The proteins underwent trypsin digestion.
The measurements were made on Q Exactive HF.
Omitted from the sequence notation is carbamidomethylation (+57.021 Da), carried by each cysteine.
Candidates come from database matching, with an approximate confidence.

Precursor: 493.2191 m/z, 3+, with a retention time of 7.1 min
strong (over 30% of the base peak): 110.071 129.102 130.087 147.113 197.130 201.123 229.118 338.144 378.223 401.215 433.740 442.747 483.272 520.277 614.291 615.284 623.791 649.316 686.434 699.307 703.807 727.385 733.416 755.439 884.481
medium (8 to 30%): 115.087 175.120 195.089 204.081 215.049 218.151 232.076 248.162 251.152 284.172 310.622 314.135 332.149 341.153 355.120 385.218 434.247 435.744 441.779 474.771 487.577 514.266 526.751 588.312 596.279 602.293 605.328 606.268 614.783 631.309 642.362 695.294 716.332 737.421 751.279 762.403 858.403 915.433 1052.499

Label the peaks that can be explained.
147.113,y1
284.172,y2
614.291,y5
727.385,y6
858.403,y7
915.433,y8
1052.499,y9
526.751,y9(2+)
623.791,y11(2+)
703.807,y12(2+)
232.076,b2
310.622,b6(2+)
751.279,b7
129.102,y1-18
130.087,y1-17
596.279,y5-18
614.783,y11-18(2+)
615.284,y11-17(2+)
695.294,y12-17(2+)
204.081,a2
332.149,int(GHH)
355.120,int(CGH)
110.071,imm H

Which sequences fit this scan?
ACGHHGMLESNHK
Conf.: 99%
Close rivals: n/a

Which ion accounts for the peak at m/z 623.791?
m/z 623.791 is assigned as y11(2+), that is, the last 11 residues (GHHGMLESNHK), charge 2+.

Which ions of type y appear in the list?
y1, y2, y5, y6, y7, y8, y9, y11 and y12.